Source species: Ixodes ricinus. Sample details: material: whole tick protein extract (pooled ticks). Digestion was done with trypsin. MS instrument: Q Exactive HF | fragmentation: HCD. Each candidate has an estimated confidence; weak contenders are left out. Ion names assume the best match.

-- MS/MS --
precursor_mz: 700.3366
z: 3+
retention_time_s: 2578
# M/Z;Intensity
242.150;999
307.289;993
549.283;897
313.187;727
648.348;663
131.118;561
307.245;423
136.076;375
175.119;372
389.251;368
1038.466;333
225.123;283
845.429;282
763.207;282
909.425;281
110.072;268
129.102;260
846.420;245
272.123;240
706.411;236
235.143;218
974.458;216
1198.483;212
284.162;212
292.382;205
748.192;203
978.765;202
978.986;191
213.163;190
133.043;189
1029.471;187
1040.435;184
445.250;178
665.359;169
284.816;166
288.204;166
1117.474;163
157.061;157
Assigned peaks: 175.119 is y1 | 288.204 is y2 | 389.251 is y3 | 549.283 is y4 | 648.348 is y5 | 909.425 is y7 | 1038.466 is y8 | 1198.483 is y9 | 242.150 is b2 | 313.187 is b3 | 845.429 is y7-CH4SO | 225.123 is b2-NH3 | 133.043 is imm C(cam)
Proposed peptide: LQAVTTSLSC(cam)ENM(ox)VC(cam)TLR
ID confidence: high, 99%
Elemental formula: C84H147N25O31S3 | Error: +1.1 ppm | Intensity explained: 46% | Bond coverage: 10 of 17 | Order not fixed by the main ion series: L1-Q2, V4-S9, N12-M13